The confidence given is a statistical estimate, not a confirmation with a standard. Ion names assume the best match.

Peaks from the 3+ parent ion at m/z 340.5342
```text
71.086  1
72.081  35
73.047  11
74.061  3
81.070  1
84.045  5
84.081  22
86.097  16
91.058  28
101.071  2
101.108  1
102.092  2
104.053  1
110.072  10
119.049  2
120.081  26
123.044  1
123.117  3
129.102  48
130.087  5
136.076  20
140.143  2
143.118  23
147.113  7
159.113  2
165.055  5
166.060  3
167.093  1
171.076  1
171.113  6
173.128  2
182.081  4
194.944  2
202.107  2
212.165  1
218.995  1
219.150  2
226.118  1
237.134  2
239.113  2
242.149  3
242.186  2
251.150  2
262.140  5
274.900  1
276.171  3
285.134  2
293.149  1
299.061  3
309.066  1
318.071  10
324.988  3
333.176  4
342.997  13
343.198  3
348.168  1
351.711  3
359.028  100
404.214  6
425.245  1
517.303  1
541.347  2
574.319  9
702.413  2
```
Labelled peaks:
147.113	y1 +K
74.061	y1++
262.140	y2 +D
333.176	y3 +A
167.093	y3++
404.214	y4 +A
517.303	y5 +I
574.319	y6 +G
702.413	y7 +K
351.711	y7++
425.245	y8++ +F
171.113	b2 +AV
129.102	y1-H2O
130.087	y1-NH3
343.198	y7-NH3++
143.118	a2
242.149	GIA internal
72.081	imm. V
84.081	imm. K-NH3
86.097	imm. L/I
101.108	imm. K
120.081	imm. F
First choice: AVFKGIAADK
Confidence in the match: 99%
Modified residues: none; Formula: C47H78N12O13; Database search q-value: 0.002; Source protein: Synergin gamma (SYNRG, Q9UMZ2); Position in protein: 515-524; Neutral mass: 1018.581 Da; Order not fixed by the main ion series: A1-V2

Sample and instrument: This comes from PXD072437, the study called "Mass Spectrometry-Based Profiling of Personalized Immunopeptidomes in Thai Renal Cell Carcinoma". The sample was sourced from Homo sapiens. Immunopeptidomes of renal cell carcinoma tumours from 13 patients were profiled to find tumour-specific HLA class I ligands and neoantigens. Patient exome sequencing gave personalised protein databases. Peptides were identified by database search and de novo sequencing, and each tumour's peptides were fractionated and run as a fraction series. The sample: material: kidney tumour tissue; clinical group: renal cell carcinoma; extract: HLA class I immunopeptides (W6/32 immunoprecipitation); fraction: 1. The experiment did not involve protease digestion of the sample. MS instrument: Q Exactive HF.